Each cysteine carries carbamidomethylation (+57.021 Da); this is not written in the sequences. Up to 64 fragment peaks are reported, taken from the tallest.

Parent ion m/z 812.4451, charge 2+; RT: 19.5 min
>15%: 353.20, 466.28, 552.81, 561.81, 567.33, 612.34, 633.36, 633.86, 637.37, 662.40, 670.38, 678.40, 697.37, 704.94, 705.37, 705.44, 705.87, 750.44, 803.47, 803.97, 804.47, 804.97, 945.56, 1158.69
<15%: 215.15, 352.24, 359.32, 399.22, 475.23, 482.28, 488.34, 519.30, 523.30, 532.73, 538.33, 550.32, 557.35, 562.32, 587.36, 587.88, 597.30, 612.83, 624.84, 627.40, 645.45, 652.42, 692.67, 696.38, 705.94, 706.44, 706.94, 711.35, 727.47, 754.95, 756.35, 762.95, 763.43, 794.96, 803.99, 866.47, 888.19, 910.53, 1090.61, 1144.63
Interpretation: TNHLTLNWGVEIVK, 99%
Molecular formula: C74H118N20O21
Calculated mass: 1622.8780 Da
Intensity explained: 31%
Backbone bonds with an ion: 7 of 13
From protein: Rho GDP-dissociation inhibitor (RDI1, Q12434)
Residues: 188-201
Species: Saccharomyces cerevisiae
Neutral mass: 1622.876 Da
What each peak is:
359.32	y3
488.34	y4
587.36	y5
1158.69	y10
704.94	y12²⁺
353.20	b3
466.28	b4
567.33	b5
550.32	b5-NH3
662.40	b6-H2O
652.42	a6
627.40	y6-NH3 or y11-H2O²⁺
803.47	precursor-H2O²⁺

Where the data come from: The sample material stems from Saccharomyces cerevisiae. Recorded for this sample: strain: BY4741; material: isolated vacuoles; genotype: vps35 deletion; time: stationary phase. Protein digestion was performed with trypsin. The fragment scans are low resolution (about ±0.5 m/z).